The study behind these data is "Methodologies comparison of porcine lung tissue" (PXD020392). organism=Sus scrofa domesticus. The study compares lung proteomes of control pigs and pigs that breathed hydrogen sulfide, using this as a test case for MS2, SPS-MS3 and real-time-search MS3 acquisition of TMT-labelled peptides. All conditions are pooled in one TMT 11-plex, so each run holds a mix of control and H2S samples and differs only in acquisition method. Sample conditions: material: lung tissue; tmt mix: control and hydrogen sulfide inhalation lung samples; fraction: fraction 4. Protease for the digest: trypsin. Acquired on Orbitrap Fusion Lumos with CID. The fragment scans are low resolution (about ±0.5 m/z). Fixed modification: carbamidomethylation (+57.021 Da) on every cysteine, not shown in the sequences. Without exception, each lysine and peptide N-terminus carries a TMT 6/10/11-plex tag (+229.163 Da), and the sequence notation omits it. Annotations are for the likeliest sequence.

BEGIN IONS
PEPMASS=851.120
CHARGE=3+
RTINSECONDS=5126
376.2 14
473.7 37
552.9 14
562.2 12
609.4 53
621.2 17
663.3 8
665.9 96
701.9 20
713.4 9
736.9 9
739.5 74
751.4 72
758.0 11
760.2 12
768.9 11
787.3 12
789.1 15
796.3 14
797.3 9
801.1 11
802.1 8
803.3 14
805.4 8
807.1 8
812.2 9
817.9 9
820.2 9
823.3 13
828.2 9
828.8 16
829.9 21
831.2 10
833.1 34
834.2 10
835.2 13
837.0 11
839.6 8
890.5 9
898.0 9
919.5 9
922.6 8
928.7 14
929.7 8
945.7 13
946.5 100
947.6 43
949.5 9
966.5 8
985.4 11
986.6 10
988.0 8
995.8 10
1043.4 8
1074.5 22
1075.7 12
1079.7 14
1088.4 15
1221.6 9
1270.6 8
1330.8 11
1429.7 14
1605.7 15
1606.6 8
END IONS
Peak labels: y6+ 946.5 | b10++ 665.9 | b11++ 739.5 | b9++ 609.4 | y6+ isotope 947.6 | y6++ 473.7 | y7+ 1074.5 | b3+ 621.2 | b12+ 1605.7 | y11++ 789.1 | b17++ 1088.4 | b12++ 803.3 | y10-H2O+ 1429.7 | y1+ 376.2 | y2+ 562.2 | y8+ 1221.6 | y3+ 663.3 | b12+ isotope 1606.6
Best candidate: DYIPAEGELLFQPGETWK
Match probability: 0.90
Runners-up: nothing close
Elemental formula: C114[13C]8H181N23[15N]2O34 | Bond coverage: 9 of 17